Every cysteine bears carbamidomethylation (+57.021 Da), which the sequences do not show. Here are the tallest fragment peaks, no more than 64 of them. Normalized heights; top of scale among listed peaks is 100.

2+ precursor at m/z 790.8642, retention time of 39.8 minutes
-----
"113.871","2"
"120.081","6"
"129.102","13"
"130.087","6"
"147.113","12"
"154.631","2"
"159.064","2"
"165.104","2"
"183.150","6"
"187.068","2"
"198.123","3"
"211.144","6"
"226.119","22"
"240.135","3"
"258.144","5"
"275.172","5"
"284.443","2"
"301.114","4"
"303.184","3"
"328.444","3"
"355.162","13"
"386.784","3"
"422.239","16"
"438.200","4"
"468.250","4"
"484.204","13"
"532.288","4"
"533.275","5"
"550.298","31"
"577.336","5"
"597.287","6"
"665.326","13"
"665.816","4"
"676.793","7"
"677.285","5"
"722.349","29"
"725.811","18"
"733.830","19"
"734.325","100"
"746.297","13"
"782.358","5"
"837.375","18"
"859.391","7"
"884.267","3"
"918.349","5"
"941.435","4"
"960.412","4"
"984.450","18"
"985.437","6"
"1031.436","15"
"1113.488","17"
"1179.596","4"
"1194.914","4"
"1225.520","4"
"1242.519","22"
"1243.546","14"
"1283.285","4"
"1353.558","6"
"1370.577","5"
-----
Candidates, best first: {"IPQEEFDGN(deam)QFQK": "50%", "LPQEEFDGN(deam)QFQK": "50%"}
Neutral mass: 1579.714 Da
Labelled peaks for the leading candidate: 147.11 [y1], 275.17 [y2], 422.24 [y3], 550.30 [y4], 665.33 [y5], 722.35 [y6], 837.38 [y7], 984.45 [y8], 1113.49 [y9], 1242.52 [y10], 1370.58 [y11], 734.33 [y12++], 211.14 [b2], 468.25 [b4], 597.29 [b5], 859.39 [b7], 1031.44 [b9], 129.10 [y1-H2O], 130.09 [y1-NH3], 258.14 [y2-NH3], 532.29 [y4-H2O], 533.28 [y4-NH3], 484.20 [y8-NH3++], 1225.52 [y10-NH3], 1353.56 [y11-NH3], 676.79 [y11-H2O++], 677.29 [y11-NH3++], 725.81 [y12-NH3++], 183.15 [a2], 782.36 [p-NH3++], 198.12 [internal PQ-CO], 226.12 [internal PQ], 301.11 [internal GN(deam)Q], 355.16 [internal PQE], 746.30 [internal PQEEFD], 120.08 [imm F]

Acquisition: The sample originates from Homo sapiens. Proteins were subjected to digestion with trypsin. How were the ions fragmented? By HCD.